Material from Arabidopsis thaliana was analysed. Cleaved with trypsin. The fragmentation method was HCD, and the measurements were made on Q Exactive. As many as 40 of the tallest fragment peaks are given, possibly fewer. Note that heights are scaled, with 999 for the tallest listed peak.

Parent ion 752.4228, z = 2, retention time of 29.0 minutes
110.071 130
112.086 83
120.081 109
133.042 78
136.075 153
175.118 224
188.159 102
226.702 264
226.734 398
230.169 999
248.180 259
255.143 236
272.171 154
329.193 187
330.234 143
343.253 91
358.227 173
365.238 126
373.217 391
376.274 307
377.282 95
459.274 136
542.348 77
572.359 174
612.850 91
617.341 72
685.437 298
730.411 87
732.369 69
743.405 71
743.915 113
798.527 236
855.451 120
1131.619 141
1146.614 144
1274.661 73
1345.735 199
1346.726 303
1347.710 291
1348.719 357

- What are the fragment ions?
  - 230.169: tag ion
- 373.217: y3+
- 685.437: b4+
- 255.143: y2-NH3+
- 798.527: b5+
- 175.118: y1+
- 572.359: b3+
- 358.227: b1+
- 272.171: y2+
- 1146.614: y10+
- 330.234: a1+
- 1131.619: b8+
- 459.274: b2+
- 743.915: parent-NH3++
- 112.086: immonium R-NH3
- 743.405: parent-H2O++

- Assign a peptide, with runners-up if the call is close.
  [+229.1629]-QTLLLMSDTPR
Probability: 99%

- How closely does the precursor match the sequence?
  Computed m/z 752.4238, giving -1.3 ppm error.

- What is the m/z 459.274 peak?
  The peak at m/z 459.274 is b2+: the first 2 residues (QT), charge 1+.

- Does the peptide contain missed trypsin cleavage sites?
  None present.